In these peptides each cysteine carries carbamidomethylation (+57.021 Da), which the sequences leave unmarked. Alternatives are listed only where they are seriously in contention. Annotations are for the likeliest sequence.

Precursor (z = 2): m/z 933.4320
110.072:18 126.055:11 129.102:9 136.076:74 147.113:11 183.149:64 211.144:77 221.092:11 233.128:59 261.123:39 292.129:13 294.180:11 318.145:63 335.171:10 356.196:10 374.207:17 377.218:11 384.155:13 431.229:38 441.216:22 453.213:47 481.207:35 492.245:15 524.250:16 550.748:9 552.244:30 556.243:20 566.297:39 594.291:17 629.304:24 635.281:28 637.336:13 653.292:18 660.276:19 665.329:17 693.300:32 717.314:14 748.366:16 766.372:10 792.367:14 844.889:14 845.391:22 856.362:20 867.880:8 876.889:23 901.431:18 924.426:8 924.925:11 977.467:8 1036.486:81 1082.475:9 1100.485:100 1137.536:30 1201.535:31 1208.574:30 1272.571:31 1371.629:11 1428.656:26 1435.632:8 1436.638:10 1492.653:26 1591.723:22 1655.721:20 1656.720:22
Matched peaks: 147.113 [y1 +K], 294.180 [y2 +F], 441.216 [y3 +M(ox)], 556.243 [y4 +D], 693.300 [y5 +H], 856.362 [y6 +Y], 1100.485 [y8 +PF], 550.748 [y8++], 1201.535 [y9 +T], 1272.571 [y10 +A], 1435.632 [y11 +Y], 1492.653 [y12 +G], 1655.721 [y13 +Y], 876.889 [y14++ +P], 211.144 [b2 +LP], 374.207 [b3 +Y], 431.229 [b4 +G], 594.291 [b5 +Y], 665.329 [b6 +A], 766.372 [b7 +T], 129.102 [y1-H2O], 377.218 [y3-CH4SO], 492.245 [y4-CH4SO], 629.304 [y5-CH4SO], 792.367 [y6-CH4SO], 1036.486 [y8-CH4SO], 1082.475 [y8-H2O], 1137.536 [y9-CH4SO], 1208.574 [y10-CH4SO], 1371.629 [y11-CH4SO], 1428.656 [y12-CH4SO], 1591.723 [y13-CH4SO], 844.889 [y14-CH4SO++], 867.880 [y14-H2O++], 356.196 [b3-H2O], 748.366 [b7-H2O], 183.149 [a2], 566.297 [a5], 637.336 [a6], 901.431 [p-CH4SO++], 924.426 [p-H2O++], 924.925 [p-NH3++], 221.092 [internal YG], 233.128 [internal PY-CO], 261.123 [internal PY], 292.129 [internal GYA], 318.145 [internal PYG], 384.155 [internal YGY], 481.207 [internal PYGY], 552.244 [internal PYGYA], 653.292 [internal PYGYAT], 660.276 [internal PFYHD], 110.072 [imm. H], 136.076 [imm. Y], 845.391 [y14-CH4SO++ 13C], 1436.638 [y11 13C], 1656.720 [y13 13C]
ID: LPYGYATPFYHDM(ox)FK, 99%
Modifications: oxidation on M13 | Elemental formula: C91H120N18O23S | Matched intensity: 92% | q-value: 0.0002 | Observed mass: 1864.849 Da | Order not fixed by the main ion series: P8-F9

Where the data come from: Sample source (organism): Aedes aegypti aegypti. Cleavage enzyme: trypsin. The measurements were made on Q Exactive Plus.